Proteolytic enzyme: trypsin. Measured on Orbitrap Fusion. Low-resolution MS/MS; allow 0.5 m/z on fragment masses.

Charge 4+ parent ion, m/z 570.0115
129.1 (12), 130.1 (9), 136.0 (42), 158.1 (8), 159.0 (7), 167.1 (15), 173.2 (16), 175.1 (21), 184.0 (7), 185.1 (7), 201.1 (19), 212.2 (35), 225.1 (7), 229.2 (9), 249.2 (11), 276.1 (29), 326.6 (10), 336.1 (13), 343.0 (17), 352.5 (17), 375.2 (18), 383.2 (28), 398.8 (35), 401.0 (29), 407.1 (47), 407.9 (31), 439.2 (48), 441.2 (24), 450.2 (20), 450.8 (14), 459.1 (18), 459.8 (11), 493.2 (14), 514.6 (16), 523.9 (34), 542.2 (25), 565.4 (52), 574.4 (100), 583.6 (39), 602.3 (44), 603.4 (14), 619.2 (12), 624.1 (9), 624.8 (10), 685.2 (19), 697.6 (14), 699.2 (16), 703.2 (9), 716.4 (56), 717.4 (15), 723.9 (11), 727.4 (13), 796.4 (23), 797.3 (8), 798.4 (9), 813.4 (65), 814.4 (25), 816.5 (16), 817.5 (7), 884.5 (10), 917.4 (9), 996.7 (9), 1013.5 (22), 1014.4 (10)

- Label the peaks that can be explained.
  Imm-Y 136.0
y1-17 158.1
y1 175.1
y2 276.1
b3-18 336.1
y3 439.2
b9-18^2 523.9
b10-18^2 574.4
b10^2 583.6
y4 602.3
y4 M+1 603.4
b6-18 685.2
b12^2 697.6
b6 703.2
y5 716.4
y5 M+1 717.4
b13-18^2 723.9
y6-17 796.4
y6-17 M+1 797.3
b7-18 798.4
y6 813.4
y6 M+1 814.4
b7 816.5
b7 M+1 817.5
y7 884.5
b8 917.4
y8 1013.5
y8 M+1 1014.4

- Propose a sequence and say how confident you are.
  ESHPHDITM(ox)TVEAPNYYTR (confidence 0.99)

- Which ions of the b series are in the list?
  b6, b7, b8, b10 and b12.

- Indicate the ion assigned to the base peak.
  For m/z 574.4, the assignment is b10-18^2: the first 10 residues (ESHPHDITMT), charge 2+ after loss of water.